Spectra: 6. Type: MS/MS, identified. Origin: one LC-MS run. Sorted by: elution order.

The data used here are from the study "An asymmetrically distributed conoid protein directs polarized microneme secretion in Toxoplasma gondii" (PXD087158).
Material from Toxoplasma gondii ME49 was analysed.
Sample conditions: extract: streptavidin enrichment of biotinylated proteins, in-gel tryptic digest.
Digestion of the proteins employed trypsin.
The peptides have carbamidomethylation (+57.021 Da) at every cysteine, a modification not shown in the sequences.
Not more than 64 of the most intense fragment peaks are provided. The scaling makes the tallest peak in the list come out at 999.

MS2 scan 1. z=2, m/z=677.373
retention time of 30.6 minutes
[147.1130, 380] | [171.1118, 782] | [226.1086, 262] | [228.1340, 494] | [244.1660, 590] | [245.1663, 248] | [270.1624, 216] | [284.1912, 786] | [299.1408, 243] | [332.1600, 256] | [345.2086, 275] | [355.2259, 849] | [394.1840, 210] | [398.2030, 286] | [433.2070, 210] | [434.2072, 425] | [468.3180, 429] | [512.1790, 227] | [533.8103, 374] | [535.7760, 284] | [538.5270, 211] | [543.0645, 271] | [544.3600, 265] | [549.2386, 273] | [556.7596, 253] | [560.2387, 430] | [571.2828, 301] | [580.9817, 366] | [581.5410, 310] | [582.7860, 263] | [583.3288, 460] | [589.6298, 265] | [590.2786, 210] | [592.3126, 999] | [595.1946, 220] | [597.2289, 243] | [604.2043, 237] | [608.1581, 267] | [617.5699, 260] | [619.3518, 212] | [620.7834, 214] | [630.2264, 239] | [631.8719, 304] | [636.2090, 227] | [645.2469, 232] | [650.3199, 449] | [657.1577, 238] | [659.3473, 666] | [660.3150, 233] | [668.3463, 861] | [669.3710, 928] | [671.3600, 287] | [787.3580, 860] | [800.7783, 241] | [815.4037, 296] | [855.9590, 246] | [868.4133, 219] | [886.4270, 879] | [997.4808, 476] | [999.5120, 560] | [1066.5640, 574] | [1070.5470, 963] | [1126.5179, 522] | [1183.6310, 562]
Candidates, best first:
1. AVLALVHTDASEK (0.99)
Calculated mass: 1352.7300 Da
Source protein: Eukaryotic translation initiation factor 2A (TGME49_258740, A0A125YPB8)
Position in protein: 277-289
Fragment matches:
[147.1130, 380] y1 | [171.1118, 782] b2 | [226.1086, 262] ? | [228.1340, 494] ? | [244.1660, 590] ? | [245.1663, 248] ? | [270.1624, 216] ? | [284.1912, 786] ? | [299.1408, 243] ? | [332.1600, 256] ? | [345.2086, 275] ? | [355.2259, 849] ? | [394.1840, 210] y7++ | [398.2030, 286] ? | [433.2070, 210] ? | [434.2072, 425] ? | [468.3180, 429] b5 | [512.1790, 227] ? | [533.8103, 374] ? | [535.7760, 284] y10++ | [538.5270, 211] ? | [543.0645, 271] ? | [544.3600, 265] ? | [549.2386, 273] ? | [556.7596, 253] ? | [560.2387, 430] ? | [571.2828, 301] ? | [580.9817, 366] ? | [581.5410, 310] ? | [582.7860, 263] ? | [583.3288, 460] ? | [589.6298, 265] ? | [590.2786, 210] ? | [592.3126, 999] y11++ | [595.1946, 220] ? | [597.2289, 243] ? | [604.2043, 237] ? | [608.1581, 267] ? | [617.5699, 260] ? | [619.3518, 212] ? | [620.7834, 214] ? | [630.2264, 239] ? | [631.8719, 304] ? | [636.2090, 227] ? | [645.2469, 232] ? | [650.3199, 449] ? | [657.1577, 238] ? | [659.3473, 666] ? | [660.3150, 233] ? | [668.3463, 861] ? | [669.3710, 928] ? | [671.3600, 287] ? | [787.3580, 860] y7 | [800.7783, 241] ? | [815.4037, 296] ? | [855.9590, 246] ? | [868.4133, 219] y8-H2O | [886.4270, 879] y8 | [997.4808, 476] ? | [999.5120, 560] y9 | [1066.5640, 574] ? | [1070.5470, 963] y10 | [1126.5179, 522] ? | [1183.6310, 562] y11

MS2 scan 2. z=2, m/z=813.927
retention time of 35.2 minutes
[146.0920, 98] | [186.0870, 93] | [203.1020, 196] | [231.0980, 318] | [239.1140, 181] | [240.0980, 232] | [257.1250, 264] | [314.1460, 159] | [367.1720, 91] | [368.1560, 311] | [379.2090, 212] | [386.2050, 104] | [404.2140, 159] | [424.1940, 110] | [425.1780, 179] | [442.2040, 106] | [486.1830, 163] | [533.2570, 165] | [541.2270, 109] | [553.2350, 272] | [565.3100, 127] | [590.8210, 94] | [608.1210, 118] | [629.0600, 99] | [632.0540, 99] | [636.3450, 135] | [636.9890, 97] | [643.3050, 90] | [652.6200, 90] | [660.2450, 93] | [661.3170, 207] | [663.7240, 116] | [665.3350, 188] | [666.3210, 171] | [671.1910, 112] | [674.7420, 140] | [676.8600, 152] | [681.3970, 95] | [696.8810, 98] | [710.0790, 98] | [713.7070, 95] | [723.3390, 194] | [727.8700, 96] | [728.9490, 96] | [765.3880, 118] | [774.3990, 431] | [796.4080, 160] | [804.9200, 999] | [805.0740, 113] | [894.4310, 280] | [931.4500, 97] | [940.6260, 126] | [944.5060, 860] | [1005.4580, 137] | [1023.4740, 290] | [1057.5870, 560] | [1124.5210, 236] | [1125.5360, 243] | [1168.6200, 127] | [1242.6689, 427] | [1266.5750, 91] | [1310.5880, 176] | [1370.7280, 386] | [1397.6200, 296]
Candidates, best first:
1. QQQGQLGLLQEQEK (0.99)
Calculated mass: 1625.8373 Da
Source protein: Uncharacterized protein (TGME49_244470, S8GFE9)
Position in protein: 843-856
Fragment matches:
[146.0920, 98] ? | [186.0870, 93] internal QG | [203.1020, 196] ? | [231.0980, 318] ? | [239.1140, 181] b2-H2O | [240.0980, 232] b2-NH3 | [257.1250, 264] b2 | [314.1460, 159] internal QQG | [367.1720, 91] b3-H2O | [368.1560, 311] b3-NH3 | [379.2090, 212] ? | [386.2050, 104] y3-H2O | [404.2140, 159] y3 | [424.1940, 110] b4-H2O | [425.1780, 179] b4-NH3 | [442.2040, 106] b4 | [486.1830, 163] ? | [533.2570, 165] y4 | [541.2270, 109] ? | [553.2350, 272] b5-NH3 | [565.3100, 127] ? | [590.8210, 94] ? | [608.1210, 118] ? | [629.0600, 99] ? | [632.0540, 99] ? | [636.3450, 135] ? | [636.9890, 97] ? | [643.3050, 90] y5-H2O | [652.6200, 90] ? | [660.2450, 93] ? | [661.3170, 207] y5 | [663.7240, 116] ? | [665.3350, 188] b6-H2O | [666.3210, 171] b6-NH3 | [671.1910, 112] ? | [674.7420, 140] ? | [676.8600, 152] y12-H2O++ | [681.3970, 95] ? | [696.8810, 98] ? | [710.0790, 98] ? | [713.7070, 95] ? | [723.3390, 194] b7-NH3 | [727.8700, 96] ? | [728.9490, 96] ? | [765.3880, 118] ? | [774.3990, 431] y6 | [796.4080, 160] ? | [804.9200, 999] p-H2O++ | [805.0740, 113] ? | [894.4310, 280] ? | [931.4500, 97] ? | [940.6260, 126] ? | [944.5060, 860] y8 | [1005.4580, 137] ? | [1023.4740, 290] ? | [1057.5870, 560] y9 | [1124.5210, 236] ? | [1125.5360, 243] ? | [1168.6200, 127] y10-NH3 | [1242.6689, 427] y11 | [1266.5750, 91] ? | [1310.5880, 176] ? | [1370.7280, 386] y12 | [1397.6200, 296] ?
Another precursor seems to contribute: TESGETEEEASVFGR, 2+, precursor 814.36. Ions: 231.0980 (b2) | 379.2090 (y3) | 565.3100 (y5) | 636.3450 (y6) | 765.3880 (y7) | 894.4310 (y8) | 1023.4740 (y9) | 1124.5210 (y10) | 1310.5880 (y12) | 1397.6200 (y13)

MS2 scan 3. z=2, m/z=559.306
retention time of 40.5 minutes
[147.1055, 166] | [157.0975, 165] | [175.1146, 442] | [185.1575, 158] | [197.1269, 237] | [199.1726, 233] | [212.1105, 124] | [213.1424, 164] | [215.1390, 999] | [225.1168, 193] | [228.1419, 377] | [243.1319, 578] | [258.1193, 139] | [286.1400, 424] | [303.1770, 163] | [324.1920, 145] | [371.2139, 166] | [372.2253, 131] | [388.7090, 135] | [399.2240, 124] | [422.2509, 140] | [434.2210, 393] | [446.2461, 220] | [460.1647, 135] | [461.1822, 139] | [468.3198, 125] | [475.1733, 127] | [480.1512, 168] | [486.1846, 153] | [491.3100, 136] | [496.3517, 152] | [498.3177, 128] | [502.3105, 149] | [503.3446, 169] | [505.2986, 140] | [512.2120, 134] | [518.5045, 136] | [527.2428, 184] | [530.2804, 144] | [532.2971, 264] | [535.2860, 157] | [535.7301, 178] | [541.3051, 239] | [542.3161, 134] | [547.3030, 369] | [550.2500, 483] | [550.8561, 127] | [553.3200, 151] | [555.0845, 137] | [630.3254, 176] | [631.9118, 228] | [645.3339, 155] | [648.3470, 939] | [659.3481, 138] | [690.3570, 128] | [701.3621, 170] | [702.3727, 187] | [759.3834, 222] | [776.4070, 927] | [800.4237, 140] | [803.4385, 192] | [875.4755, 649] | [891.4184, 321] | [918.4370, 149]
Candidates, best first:
1. EIVQTLMQR (0.99)
Calculated mass: 1116.5961 Da
Source protein: Acyltransferase domain-containing protein (TGME49_223910, A0A125YL01)
Position in protein: 372-380
Fragment matches:
[147.1055, 166] ? | [157.0975, 165] ? | [175.1146, 442] ? | [185.1575, 158] ? | [197.1269, 237] ? | [199.1726, 233] ? | [212.1105, 124] ? | [213.1424, 164] ? | [215.1390, 999] a2 | [225.1168, 193] ? | [228.1419, 377] ? | [243.1319, 578] b2 | [258.1193, 139] ? | [286.1400, 424] ? | [303.1770, 163] y2 | [324.1920, 145] b3-H2O | [371.2139, 166] ? | [372.2253, 131] ? | [388.7090, 135] y6++ | [399.2240, 124] ? | [422.2509, 140] ? | [434.2210, 393] y3 | [446.2461, 220] ? | [460.1647, 135] ? | [461.1822, 139] ? | [468.3198, 125] ? | [475.1733, 127] ? | [480.1512, 168] ? | [486.1846, 153] ? | [491.3100, 136] ? | [496.3517, 152] ? | [498.3177, 128] ? | [502.3105, 149] ? | [503.3446, 169] ? | [505.2986, 140] ? | [512.2120, 134] ? | [518.5045, 136] ? | [527.2428, 184] ? | [530.2804, 144] y4-NH3 | [532.2971, 264] ? | [535.2860, 157] ? | [535.7301, 178] ? | [541.3051, 239] ? | [542.3161, 134] ? | [547.3030, 369] y4 | [550.2500, 483] ? | [550.8561, 127] ? | [553.3200, 151] ? | [555.0845, 137] ? | [630.3254, 176] ? | [631.9118, 228] ? | [645.3339, 155] ? | [648.3470, 939] y5 | [659.3481, 138] ? | [690.3570, 128] ? | [701.3621, 170] ? | [702.3727, 187] ? | [759.3834, 222] y6-NH3 | [776.4070, 927] y6 | [800.4237, 140] ? | [803.4385, 192] ? | [875.4755, 649] y7 | [891.4184, 321] ? | [918.4370, 149] ?

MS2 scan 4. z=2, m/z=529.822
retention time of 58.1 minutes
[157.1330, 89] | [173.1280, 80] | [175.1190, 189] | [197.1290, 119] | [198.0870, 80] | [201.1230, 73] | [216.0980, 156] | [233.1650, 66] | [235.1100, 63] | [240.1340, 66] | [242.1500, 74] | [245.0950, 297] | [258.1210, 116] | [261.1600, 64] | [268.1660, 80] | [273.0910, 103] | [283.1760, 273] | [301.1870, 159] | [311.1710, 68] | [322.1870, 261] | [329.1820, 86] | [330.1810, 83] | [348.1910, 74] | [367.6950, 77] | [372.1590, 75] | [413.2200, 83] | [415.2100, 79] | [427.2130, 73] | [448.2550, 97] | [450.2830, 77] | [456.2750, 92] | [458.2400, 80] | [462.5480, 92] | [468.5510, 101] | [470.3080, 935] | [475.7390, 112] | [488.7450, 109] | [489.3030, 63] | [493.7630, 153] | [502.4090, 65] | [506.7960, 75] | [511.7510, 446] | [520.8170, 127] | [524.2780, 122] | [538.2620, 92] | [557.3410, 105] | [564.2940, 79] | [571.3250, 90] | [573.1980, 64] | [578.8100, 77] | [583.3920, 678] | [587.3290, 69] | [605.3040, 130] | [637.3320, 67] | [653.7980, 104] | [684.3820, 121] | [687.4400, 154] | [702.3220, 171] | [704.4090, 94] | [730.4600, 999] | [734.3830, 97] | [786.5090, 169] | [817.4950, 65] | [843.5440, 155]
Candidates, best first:
1. AGSLFLPVVR (0.99)
Calculated mass: 1057.6284 Da
Source protein: TRAPPC10/Trs130 N-terminal domain-containing protein (TGME49_227610, S8G6A7)
Position in protein: 3513-3522
Fragment matches:
[157.1330, 89] ? | [173.1280, 80] ? | [175.1190, 189] y1 | [197.1290, 119] ? | [198.0870, 80] b3-H2O | [201.1230, 73] ? | [216.0980, 156] b3 | [233.1650, 66] ? | [235.1100, 63] ? | [240.1340, 66] ? | [242.1500, 74] ? | [245.0950, 297] ? | [258.1210, 116] ? | [261.1600, 64] ? | [268.1660, 80] ? | [273.0910, 103] ? | [283.1760, 273] ? | [301.1870, 159] a4 | [311.1710, 68] b4-H2O | [322.1870, 261] ? | [329.1820, 86] b4 | [330.1810, 83] internal SLF-H2O | [348.1910, 74] internal SLF | [367.6950, 77] ? | [372.1590, 75] ? | [413.2200, 83] ? | [415.2100, 79] ? | [427.2130, 73] ? | [448.2550, 97] ? | [450.2830, 77] ? | [456.2750, 92] ? | [458.2400, 80] b5-H2O | [462.5480, 92] ? | [468.5510, 101] ? | [470.3080, 935] y4 | [475.7390, 112] ? | [488.7450, 109] ? | [489.3030, 63] ? | [493.7630, 153] ? | [502.4090, 65] ? | [506.7960, 75] ? | [511.7510, 446] ? | [520.8170, 127] p-H2O++ | [524.2780, 122] ? | [538.2620, 92] ? | [557.3410, 105] ? | [564.2940, 79] ? | [571.3250, 90] b6-H2O | [573.1980, 64] ? | [578.8100, 77] ? | [583.3920, 678] y5 | [587.3290, 69] ? | [605.3040, 130] ? | [637.3320, 67] ? | [653.7980, 104] ? | [684.3820, 121] ? | [687.4400, 154] ? | [702.3220, 171] ? | [704.4090, 94] ? | [730.4600, 999] y6 | [734.3830, 97] ? | [786.5090, 169] ? | [817.4950, 65] ? | [843.5440, 155] y7

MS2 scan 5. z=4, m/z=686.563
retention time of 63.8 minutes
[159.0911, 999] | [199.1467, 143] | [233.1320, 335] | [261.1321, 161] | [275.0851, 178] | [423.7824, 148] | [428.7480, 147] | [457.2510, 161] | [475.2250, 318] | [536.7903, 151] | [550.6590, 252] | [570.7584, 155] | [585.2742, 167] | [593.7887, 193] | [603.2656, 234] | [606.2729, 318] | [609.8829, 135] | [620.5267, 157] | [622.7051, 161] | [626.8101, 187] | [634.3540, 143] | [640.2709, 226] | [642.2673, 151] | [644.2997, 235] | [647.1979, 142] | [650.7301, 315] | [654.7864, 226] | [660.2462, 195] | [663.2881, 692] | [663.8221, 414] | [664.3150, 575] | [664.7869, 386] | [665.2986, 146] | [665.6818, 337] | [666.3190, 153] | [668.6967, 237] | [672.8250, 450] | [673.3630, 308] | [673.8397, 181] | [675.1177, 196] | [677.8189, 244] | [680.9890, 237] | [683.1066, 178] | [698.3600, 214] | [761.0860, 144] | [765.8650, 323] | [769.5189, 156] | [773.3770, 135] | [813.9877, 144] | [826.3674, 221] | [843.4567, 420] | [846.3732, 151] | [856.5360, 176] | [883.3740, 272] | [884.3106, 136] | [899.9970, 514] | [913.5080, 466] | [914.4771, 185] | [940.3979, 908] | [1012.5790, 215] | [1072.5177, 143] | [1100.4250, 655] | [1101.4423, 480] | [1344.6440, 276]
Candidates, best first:
1. EHNAHAWLLNTGWICGGYGMNEGR (0.99)
Calculated mass: 2742.2180 Da
Source protein: phosphoenolpyruvate carboxykinase (ATP) (TGME49_289650, A0A125YIU8)
Position in protein: 563-586
Fragment matches:
[159.0911, 999] imm(W) | [199.1467, 143] ? | [233.1320, 335] ? | [261.1321, 161] ? | [275.0851, 178] ? | [423.7824, 148] ? | [428.7480, 147] ? | [457.2510, 161] ? | [475.2250, 318] y4 | [536.7903, 151] ? | [550.6590, 252] ? | [570.7584, 155] ? | [585.2742, 167] b10-NH3++ | [593.7887, 193] b10++ | [603.2656, 234] ? | [606.2729, 318] y5 | [609.8829, 135] ? | [620.5267, 157] ? | [622.7051, 161] ? | [626.8101, 187] ? | [634.3540, 143] ? | [640.2709, 226] ? | [642.2673, 151] b6-H2O | [644.2997, 235] ? | [647.1979, 142] ? | [650.7301, 315] ? | [654.7864, 226] ? | [660.2462, 195] ? | [663.2881, 692] y6 | [663.8221, 414] b12-H2O++ | [664.3150, 575] b12-NH3++ | [664.7869, 386] ? | [665.2986, 146] ? | [665.6818, 337] ? | [666.3190, 153] ? | [668.6967, 237] ? | [672.8250, 450] b12++ | [673.3630, 308] ? | [673.8397, 181] ? | [675.1177, 196] ? | [677.8189, 244] ? | [680.9890, 237] ? | [683.1066, 178] ? | [698.3600, 214] ? | [761.0860, 144] ? | [765.8650, 323] b13++ | [769.5189, 156] ? | [773.3770, 135] ? | [813.9877, 144] ? | [826.3674, 221] ? | [843.4567, 420] ? | [846.3732, 151] b7 | [856.5360, 176] ? | [883.3740, 272] y8 | [884.3106, 136] ? | [899.9970, 514] ? | [913.5080, 466] ? | [914.4771, 185] ? | [940.3979, 908] y9 | [1012.5790, 215] ? | [1072.5177, 143] b9 | [1100.4250, 655] y10 | [1101.4423, 480] ? | [1344.6440, 276] b12

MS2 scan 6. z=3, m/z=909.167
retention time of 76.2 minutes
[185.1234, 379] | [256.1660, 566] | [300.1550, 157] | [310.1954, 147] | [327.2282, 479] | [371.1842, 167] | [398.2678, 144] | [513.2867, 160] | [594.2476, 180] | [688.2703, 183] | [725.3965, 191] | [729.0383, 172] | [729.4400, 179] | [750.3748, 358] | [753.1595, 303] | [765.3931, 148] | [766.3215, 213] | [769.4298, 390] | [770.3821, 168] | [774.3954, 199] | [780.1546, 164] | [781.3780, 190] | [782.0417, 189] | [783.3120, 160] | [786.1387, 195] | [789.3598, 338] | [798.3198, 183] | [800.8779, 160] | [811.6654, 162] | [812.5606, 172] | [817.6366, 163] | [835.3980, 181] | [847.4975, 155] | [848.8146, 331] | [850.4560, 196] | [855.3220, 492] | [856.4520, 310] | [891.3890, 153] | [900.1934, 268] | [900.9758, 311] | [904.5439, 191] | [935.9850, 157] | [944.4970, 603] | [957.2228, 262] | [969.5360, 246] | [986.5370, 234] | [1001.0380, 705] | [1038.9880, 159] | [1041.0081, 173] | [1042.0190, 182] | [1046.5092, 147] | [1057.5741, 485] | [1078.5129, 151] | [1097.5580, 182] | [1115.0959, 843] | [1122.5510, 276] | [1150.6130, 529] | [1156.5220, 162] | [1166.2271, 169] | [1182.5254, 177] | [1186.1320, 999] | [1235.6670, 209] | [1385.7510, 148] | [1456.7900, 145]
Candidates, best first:
1. LAAVAADLISTTAAAQASLAADKLQGQR (0.90)
Calculated mass: 2724.4770 Da
Source protein: AP2 domain transcription factor AP2VIII-2 (AP2VIII2, S8GJZ9)
Position in protein: 1879-1906
Fragment matches:
[185.1234, 379] ? | [256.1660, 566] b3 | [300.1550, 157] internal ADL | [310.1954, 147] ? | [327.2282, 479] ? | [371.1842, 167] ? | [398.2678, 144] ? | [513.2867, 160] ? | [594.2476, 180] ? | [688.2703, 183] ? | [725.3965, 191] ? | [729.0383, 172] ? | [729.4400, 179] y6 | [750.3748, 358] ? | [753.1595, 303] ? | [765.3931, 148] ? | [766.3215, 213] ? | [769.4298, 390] ? | [770.3821, 168] ? | [774.3954, 199] ? | [780.1546, 164] ? | [781.3780, 190] ? | [782.0417, 189] ? | [783.3120, 160] ? | [786.1387, 195] ? | [789.3598, 338] ? | [798.3198, 183] ? | [800.8779, 160] ? | [811.6654, 162] ? | [812.5606, 172] ? | [817.6366, 163] ? | [835.3980, 181] ? | [847.4975, 155] ? | [848.8146, 331] ? | [850.4560, 196] y17++ | [855.3220, 492] ? | [856.4520, 310] ? | [891.3890, 153] ? | [900.1934, 268] ? | [900.9758, 311] y18++ | [904.5439, 191] ? | [935.9850, 157] y19-NH3++ | [944.4970, 603] y19++ | [957.2228, 262] ? | [969.5360, 246] ? | [986.5370, 234] y9 | [1001.0380, 705] y20++ | [1038.9880, 159] ? | [1041.0081, 173] ? | [1042.0190, 182] ? | [1046.5092, 147] ? | [1057.5741, 485] y21++ | [1078.5129, 151] ? | [1097.5580, 182] ? | [1115.0959, 843] y22++ | [1122.5510, 276] ? | [1150.6130, 529] y23++ | [1156.5220, 162] ? | [1166.2271, 169] ? | [1182.5254, 177] ? | [1186.1320, 999] y24++ | [1235.6670, 209] y25++ | [1385.7510, 148] y13 | [1456.7900, 145] y14